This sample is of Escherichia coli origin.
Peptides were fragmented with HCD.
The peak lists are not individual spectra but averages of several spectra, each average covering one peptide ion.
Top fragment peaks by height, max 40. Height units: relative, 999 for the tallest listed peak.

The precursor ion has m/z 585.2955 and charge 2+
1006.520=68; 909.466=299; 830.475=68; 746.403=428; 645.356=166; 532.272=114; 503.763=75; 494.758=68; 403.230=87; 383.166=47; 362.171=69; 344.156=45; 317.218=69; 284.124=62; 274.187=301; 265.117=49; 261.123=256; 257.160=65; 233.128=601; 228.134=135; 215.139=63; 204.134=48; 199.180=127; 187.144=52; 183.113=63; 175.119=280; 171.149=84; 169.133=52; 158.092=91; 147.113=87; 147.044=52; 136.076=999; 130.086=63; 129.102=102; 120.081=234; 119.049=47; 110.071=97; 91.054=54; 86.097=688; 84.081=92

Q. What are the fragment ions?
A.
y1 +R: 175.119
y2 +V: 274.187
y3 +E: 403.230
y4 +E: 532.272
y5 +L: 645.356
y6 +T: 746.403
y7 +Y: 909.466
y8 +P: 1006.520
y8++: 503.763
b2 +YP: 261.123
y1-NH3: 158.092
y2-NH3: 257.160
y8-H2O++: 494.758
a2: 233.128
TL-CO internal: 187.144
TL internal: 215.139
YT internal: 265.117
PYT-H2O internal: 344.156
PYT internal: 362.171
immonium L/I: 86.097
immonium Y: 136.076

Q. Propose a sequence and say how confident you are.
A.
1. YPYTLEEVR, probability 99%

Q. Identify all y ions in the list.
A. y1, y2, y3, y4, y5, y6, y7 and y8.

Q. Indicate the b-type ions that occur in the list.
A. b2.

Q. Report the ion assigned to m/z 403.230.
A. Peak m/z 403.230 -> y3: the last 3 residues (EVR), charge 1+.

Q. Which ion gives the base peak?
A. m/z 136.076: immonium Y, the immonium ion of tyrosine.